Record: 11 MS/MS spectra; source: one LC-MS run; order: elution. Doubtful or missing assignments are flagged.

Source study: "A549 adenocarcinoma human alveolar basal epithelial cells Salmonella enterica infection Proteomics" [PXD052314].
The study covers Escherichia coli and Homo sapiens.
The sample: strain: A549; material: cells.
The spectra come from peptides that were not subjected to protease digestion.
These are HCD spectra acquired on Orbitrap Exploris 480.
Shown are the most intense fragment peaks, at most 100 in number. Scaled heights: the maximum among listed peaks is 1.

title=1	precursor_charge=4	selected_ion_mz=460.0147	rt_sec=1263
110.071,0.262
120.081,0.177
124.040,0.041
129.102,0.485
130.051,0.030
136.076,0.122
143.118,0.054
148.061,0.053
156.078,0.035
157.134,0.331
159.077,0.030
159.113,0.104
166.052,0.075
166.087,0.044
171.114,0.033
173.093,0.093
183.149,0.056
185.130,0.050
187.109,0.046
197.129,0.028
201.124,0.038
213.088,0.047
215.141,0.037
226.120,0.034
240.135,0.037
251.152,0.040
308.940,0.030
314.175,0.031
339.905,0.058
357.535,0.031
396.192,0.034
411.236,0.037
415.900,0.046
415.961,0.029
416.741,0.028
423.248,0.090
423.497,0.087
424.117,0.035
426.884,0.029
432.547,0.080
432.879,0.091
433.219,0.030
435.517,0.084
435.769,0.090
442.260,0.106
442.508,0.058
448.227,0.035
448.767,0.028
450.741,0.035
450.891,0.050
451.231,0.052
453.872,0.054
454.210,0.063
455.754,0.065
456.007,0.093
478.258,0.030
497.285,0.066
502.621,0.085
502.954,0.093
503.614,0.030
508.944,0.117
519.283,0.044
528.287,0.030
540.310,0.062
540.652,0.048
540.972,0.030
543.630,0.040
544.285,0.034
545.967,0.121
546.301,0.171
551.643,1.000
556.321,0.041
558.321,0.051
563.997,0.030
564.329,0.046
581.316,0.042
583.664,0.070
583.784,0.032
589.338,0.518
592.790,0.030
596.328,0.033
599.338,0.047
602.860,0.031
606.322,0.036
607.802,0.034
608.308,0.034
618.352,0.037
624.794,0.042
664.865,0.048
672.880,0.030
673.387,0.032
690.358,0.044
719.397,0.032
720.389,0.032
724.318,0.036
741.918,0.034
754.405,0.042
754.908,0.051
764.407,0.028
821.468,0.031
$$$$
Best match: not identified
Measured neutral mass: 1836.030 Da

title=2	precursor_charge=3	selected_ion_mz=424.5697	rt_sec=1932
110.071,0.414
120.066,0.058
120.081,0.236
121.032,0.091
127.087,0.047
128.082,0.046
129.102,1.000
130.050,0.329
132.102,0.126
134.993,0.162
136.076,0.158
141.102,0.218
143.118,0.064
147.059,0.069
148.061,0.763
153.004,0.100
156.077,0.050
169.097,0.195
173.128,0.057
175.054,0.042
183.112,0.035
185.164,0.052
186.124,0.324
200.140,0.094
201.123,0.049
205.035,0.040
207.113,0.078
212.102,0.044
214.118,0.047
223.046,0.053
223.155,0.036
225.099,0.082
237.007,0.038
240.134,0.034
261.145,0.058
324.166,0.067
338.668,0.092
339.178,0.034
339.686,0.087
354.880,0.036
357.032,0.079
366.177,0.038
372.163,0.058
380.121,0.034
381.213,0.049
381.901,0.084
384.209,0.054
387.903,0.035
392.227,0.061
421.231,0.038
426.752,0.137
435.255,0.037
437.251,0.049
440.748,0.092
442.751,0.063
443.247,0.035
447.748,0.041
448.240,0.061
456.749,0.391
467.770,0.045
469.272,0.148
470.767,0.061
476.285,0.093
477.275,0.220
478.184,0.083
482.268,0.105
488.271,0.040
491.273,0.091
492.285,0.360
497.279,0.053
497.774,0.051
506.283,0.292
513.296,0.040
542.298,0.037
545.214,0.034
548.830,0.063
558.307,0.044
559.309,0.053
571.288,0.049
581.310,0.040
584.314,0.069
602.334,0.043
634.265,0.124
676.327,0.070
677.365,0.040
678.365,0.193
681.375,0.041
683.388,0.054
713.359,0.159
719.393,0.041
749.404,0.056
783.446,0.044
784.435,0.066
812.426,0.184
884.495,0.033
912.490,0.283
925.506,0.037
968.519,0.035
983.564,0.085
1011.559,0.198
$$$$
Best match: unassigned
Measured neutral mass: 1270.687 Da

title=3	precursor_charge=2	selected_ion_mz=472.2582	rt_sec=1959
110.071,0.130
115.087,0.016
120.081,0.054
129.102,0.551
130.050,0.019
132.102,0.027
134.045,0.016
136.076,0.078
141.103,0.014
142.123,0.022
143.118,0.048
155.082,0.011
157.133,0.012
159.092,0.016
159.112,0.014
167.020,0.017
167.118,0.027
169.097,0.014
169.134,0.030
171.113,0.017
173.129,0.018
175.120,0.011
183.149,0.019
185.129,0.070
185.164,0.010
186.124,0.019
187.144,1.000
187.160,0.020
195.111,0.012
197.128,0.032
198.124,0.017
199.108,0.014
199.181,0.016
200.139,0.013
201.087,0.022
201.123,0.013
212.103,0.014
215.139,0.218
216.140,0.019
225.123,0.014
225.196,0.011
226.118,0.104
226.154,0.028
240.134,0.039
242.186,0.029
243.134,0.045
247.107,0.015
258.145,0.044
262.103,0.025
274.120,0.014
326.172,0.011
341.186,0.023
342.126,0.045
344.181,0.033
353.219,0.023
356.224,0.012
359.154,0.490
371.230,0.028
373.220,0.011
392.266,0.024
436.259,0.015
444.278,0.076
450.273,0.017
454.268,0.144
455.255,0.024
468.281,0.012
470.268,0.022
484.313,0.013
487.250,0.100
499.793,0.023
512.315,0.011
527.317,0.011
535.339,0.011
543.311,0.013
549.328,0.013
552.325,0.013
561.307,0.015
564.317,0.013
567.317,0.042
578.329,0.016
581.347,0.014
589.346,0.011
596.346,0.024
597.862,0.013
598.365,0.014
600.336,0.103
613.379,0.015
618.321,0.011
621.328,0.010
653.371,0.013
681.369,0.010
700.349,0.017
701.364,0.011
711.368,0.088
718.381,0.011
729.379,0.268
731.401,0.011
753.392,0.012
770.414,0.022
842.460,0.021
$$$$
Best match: TLELKPQD
Probability correct: 0.99
Intensity explained: 55%; Source protein: Protein-lysine N-trimethyltransferase SMYD5 (SMYD5, Q6GMV2); Location: 270-277; Measured neutral mass: 942.502 Da
Annotation:
ion	m/z
y(1)	134.045
y(2)	262.103
y(3)	359.154
y(4)	487.250
y(5)	600.336
y(6)	729.379
y(7)	842.460
b(2)	215.139
b(3)	344.181
y(3)-NH3	342.126
y(6)-H2O	711.368
b(2)-H2O	197.128
b(3)-H2O	326.172
a(2)	187.144
PQ-CO internal	198.124
LE-H2O internal	225.123
PQ internal	226.118
KP internal	226.154
LK internal	242.186
LE internal	243.134
ELK-H2O internal	353.219
ELK internal	371.230
ELKP internal	468.281
LELK internal	484.313

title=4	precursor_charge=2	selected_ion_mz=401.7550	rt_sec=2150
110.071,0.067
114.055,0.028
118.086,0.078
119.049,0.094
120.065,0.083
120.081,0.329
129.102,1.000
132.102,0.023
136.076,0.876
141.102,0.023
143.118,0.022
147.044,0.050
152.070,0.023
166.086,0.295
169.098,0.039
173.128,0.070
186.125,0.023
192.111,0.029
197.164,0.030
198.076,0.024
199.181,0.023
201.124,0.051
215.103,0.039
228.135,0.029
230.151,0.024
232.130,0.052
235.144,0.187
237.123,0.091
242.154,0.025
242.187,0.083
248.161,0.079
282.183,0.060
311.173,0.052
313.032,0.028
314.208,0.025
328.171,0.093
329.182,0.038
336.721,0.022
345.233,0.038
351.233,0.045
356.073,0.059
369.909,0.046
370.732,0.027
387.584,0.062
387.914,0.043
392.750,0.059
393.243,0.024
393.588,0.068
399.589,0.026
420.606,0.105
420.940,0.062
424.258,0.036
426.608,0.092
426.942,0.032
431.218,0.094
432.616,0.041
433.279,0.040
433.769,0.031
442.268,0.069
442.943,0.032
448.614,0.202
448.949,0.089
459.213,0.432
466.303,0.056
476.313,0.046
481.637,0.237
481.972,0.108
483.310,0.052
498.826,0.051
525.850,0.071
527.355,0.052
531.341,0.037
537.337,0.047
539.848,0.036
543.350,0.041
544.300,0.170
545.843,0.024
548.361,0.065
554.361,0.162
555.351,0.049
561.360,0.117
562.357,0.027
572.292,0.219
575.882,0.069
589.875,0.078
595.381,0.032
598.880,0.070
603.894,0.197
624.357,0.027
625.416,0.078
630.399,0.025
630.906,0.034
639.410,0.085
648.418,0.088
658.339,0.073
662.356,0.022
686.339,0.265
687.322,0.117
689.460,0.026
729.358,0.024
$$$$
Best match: no peptide assigned
Measured neutral mass: 801.495 Da

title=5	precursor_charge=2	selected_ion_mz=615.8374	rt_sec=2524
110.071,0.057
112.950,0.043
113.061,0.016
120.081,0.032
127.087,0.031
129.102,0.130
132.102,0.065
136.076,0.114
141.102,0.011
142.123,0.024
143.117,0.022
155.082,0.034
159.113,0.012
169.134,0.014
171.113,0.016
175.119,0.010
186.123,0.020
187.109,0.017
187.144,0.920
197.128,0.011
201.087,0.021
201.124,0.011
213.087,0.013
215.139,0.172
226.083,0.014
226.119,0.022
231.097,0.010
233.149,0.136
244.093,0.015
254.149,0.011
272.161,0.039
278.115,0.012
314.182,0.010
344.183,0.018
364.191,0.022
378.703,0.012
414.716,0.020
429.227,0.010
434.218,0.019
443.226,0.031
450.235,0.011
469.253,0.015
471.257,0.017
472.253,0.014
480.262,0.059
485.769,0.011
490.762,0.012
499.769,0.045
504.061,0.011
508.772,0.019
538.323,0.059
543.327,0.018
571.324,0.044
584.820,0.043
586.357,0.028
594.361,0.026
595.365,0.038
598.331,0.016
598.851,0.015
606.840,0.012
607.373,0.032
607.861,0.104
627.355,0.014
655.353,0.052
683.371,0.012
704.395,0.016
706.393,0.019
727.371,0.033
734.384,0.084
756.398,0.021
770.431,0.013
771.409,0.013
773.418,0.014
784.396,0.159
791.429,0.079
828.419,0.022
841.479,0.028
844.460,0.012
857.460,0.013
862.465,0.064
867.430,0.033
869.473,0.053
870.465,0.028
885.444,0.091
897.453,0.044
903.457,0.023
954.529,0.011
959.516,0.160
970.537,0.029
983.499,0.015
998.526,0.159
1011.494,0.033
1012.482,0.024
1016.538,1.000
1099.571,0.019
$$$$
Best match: TIGPASRSVETL
Probability correct: 0.99
Intensity explained: 62%; Source protein: Pyruvate kinase PKM (PKM, P14618); Location: 50-61; Measured neutral mass: 1229.660 Da
Annotation:
ion	m/z
y(1)	132.102
y(2)	233.149
y(6)	704.395
y(7)	791.429
y(8)	862.465
y(9)	959.516
y(9)^2	480.262
y(10)	1016.538
y(10)^2	508.772
b(2)	215.139
b(3)	272.161
b(10)	998.526
b(10)^2	499.769
b(11)	1099.571
y(3)-H2O	344.183
y(7)-H2O	773.418
y(8)-H2O	844.460
y(9)-H2O^2	471.257
b(2)-H2O	197.128
b(3)-H2O	254.149
b(10)-H2O^2	490.762
a(2)	187.144
a(10)	970.537
GP-CO internal	127.087
IG-CO internal	143.117
GP internal	155.082
SV-CO internal	159.113
IG internal	171.113
SV internal	187.109
ET-H2O internal	213.087
GPA internal	226.119
ET internal	231.097
RSVE internal	472.253
PASRSV internal	598.331

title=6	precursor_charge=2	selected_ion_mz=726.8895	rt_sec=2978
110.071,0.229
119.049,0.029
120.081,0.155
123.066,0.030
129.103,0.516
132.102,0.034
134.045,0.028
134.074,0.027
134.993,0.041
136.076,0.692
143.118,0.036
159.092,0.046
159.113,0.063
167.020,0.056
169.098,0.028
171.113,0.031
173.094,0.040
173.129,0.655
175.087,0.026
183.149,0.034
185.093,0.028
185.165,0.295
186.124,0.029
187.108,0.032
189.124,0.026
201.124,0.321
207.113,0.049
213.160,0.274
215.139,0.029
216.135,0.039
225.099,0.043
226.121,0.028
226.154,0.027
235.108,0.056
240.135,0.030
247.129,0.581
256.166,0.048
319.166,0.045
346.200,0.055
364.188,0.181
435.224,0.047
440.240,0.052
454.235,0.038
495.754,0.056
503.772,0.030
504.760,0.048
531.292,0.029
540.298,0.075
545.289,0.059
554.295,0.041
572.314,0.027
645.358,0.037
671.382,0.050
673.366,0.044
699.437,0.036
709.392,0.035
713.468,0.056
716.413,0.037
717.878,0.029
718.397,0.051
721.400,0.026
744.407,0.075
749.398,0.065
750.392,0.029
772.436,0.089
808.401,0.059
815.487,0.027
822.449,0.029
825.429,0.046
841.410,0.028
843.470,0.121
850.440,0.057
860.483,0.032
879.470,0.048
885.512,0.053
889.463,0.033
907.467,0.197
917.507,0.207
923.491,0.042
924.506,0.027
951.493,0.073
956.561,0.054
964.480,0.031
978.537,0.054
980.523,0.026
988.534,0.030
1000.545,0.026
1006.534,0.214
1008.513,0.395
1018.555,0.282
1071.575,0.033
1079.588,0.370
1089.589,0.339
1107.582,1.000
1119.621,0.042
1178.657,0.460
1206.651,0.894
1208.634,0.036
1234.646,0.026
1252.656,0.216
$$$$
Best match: SLYATGRTTGVVLD
Probability correct: 0.99
Intensity explained: 69%; Measured neutral mass: 1451.764 Da
Annotation:
ion	m/z
y(1)	134.045
y(2)	247.129
y(3)	346.200
y(8)	860.483
y(9)	917.507
y(10)	1018.555
y(11)	1089.589
y(12)	1252.656
b(2)	201.124
b(3)	364.188
b(4)	435.224
b(7)	749.398
b(8)	850.440
b(9)	951.493
b(10)	1008.513
b(10)^2	504.760
b(11)	1107.582
b(11)^2	554.295
b(12)	1206.651
y(10)-H2O	1000.545
y(11)-H2O	1071.575
y(12)-H2O	1234.646
b(10)-H2O^2	495.754
a(2)	173.129
a(7)	721.400
a(8)	822.449
a(9)	923.491
a(10)	980.523
a(11)	1079.588
a(12)	1178.657
prec-H2O^2	717.878
AT internal	173.094
VL-CO internal	185.165
YA-CO internal	207.113
VL internal	213.160
YA internal	235.108
GVV internal	256.166
Imm-Y	136.076

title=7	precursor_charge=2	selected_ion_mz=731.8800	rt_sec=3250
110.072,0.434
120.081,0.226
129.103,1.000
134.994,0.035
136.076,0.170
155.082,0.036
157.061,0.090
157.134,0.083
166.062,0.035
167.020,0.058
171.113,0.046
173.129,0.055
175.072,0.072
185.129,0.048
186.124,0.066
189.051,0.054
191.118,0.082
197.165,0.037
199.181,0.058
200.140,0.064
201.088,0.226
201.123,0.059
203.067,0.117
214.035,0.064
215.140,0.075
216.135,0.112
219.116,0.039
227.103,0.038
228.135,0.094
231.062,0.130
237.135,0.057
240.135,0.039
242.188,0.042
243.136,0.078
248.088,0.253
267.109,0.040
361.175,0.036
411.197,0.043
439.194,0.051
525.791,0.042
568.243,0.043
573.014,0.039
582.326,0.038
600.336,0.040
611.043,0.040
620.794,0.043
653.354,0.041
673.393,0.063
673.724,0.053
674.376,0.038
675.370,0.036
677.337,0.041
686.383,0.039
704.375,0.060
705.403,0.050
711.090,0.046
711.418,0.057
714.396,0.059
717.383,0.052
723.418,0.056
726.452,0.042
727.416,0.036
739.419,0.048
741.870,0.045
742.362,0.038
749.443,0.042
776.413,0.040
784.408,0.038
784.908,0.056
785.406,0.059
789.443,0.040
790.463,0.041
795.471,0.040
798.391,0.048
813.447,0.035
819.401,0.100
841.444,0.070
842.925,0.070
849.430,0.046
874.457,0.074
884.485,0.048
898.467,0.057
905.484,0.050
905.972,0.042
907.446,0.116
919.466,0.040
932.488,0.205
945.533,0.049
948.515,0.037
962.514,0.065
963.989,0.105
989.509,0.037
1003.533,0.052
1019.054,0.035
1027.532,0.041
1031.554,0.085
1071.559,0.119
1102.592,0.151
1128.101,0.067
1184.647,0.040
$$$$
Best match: AFNSGKVDIVAIND
Probability correct: 0.95
Intensity explained: 18%; Source protein: Glyceraldehyde-3-phosphate dehydrogenase (GAPDH, P04406); Location: 22-35; Measured neutral mass: 1461.745 Da
Annotation:
ion	m/z
y(2)	248.088
y(3)	361.175
b(2)	219.116
b(7)	704.375
b(8)	819.401
b(9)	932.488
b(10)	1031.554
b(11)	1102.592
y(2)-NH3	231.062
y(7)-NH3	742.362
a(2)	191.118
Imm-F	120.081

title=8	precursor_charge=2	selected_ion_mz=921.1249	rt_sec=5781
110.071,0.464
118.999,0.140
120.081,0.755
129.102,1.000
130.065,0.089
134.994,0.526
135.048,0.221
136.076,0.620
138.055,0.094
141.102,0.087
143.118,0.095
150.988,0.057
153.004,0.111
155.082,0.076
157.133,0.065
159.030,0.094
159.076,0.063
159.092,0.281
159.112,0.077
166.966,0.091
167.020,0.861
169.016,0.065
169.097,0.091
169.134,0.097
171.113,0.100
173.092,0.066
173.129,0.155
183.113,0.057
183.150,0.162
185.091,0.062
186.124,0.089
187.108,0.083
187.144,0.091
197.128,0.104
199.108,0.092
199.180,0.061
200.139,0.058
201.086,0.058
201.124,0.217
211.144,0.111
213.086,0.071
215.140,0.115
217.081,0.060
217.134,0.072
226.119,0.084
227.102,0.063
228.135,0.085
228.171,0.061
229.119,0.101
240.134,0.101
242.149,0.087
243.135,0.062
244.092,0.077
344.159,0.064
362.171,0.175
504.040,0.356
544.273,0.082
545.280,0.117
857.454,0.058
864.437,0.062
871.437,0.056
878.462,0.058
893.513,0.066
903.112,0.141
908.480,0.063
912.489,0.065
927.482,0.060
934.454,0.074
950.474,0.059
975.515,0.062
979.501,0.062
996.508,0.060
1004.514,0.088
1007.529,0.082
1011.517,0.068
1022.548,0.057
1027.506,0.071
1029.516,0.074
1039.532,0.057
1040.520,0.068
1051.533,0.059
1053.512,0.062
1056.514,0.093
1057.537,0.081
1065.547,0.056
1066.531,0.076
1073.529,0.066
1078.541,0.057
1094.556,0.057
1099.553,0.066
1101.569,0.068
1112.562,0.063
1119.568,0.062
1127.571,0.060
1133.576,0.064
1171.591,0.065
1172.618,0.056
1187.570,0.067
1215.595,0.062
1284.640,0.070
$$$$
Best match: unidentified
Measured neutral mass: 1840.235 Da

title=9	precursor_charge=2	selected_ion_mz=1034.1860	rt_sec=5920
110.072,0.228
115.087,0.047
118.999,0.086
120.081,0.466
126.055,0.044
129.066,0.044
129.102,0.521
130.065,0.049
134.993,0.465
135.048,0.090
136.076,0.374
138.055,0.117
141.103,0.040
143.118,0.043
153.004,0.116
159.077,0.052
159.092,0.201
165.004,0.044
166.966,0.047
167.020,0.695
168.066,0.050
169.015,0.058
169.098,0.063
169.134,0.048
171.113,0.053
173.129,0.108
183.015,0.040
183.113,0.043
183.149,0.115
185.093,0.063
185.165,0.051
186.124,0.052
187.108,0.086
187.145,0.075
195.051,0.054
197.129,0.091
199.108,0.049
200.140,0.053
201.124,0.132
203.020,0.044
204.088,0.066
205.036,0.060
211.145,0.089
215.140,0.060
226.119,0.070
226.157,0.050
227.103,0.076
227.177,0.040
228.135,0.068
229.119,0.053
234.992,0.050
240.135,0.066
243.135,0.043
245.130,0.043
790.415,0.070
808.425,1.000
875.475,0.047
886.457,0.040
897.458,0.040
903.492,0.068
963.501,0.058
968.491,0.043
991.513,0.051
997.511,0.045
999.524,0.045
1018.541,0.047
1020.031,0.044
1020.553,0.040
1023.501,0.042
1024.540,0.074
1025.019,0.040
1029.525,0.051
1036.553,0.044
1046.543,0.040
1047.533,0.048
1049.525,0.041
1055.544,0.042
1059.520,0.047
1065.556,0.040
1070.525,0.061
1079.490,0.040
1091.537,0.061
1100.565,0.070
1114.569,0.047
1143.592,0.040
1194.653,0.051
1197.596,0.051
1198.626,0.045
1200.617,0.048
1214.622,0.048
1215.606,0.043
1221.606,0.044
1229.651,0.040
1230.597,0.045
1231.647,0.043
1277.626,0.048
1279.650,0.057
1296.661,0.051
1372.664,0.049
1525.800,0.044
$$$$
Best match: none found
Measured neutral mass: 2066.357 Da

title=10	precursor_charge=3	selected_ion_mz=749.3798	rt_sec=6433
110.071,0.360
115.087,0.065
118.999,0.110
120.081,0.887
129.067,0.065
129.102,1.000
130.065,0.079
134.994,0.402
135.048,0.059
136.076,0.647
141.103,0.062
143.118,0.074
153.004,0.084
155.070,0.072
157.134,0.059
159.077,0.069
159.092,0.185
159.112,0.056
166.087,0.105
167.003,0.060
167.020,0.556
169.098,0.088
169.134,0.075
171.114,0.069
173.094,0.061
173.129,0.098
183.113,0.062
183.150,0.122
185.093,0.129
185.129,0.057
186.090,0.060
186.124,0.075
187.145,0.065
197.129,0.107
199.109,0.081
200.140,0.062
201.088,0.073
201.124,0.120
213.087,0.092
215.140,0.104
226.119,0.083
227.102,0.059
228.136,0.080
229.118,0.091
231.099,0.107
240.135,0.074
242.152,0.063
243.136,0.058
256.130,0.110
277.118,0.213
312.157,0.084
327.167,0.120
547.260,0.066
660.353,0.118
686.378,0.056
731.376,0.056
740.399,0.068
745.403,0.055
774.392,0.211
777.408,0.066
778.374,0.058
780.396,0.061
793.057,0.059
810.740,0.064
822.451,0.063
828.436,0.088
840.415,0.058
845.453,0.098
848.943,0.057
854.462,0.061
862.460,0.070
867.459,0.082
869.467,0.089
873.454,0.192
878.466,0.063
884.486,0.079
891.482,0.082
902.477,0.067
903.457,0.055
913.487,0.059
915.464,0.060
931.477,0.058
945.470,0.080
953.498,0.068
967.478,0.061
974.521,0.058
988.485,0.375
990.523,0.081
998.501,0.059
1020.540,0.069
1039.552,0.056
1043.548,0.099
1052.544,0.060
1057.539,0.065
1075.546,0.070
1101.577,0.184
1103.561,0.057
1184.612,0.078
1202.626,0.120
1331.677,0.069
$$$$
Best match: none found
Measured neutral mass: 2245.118 Da

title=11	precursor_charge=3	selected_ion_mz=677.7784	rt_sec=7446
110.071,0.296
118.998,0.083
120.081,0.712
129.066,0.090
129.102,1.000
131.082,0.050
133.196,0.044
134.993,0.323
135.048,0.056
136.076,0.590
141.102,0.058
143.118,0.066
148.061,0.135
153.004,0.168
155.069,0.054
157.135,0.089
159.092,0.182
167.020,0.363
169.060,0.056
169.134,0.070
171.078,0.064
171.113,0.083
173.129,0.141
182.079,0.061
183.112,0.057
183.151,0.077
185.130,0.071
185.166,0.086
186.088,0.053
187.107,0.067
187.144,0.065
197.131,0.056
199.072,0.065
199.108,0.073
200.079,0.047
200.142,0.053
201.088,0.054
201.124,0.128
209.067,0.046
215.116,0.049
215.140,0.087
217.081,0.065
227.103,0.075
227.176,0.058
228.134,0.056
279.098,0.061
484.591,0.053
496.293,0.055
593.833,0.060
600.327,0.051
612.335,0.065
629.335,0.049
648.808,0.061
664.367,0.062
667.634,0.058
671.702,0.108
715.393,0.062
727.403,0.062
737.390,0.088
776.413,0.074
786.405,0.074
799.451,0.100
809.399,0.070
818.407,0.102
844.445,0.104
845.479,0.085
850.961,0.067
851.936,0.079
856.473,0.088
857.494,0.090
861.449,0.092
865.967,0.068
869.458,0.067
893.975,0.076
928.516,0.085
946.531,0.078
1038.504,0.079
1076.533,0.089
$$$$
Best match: none found
Measured neutral mass: 2030.313 Da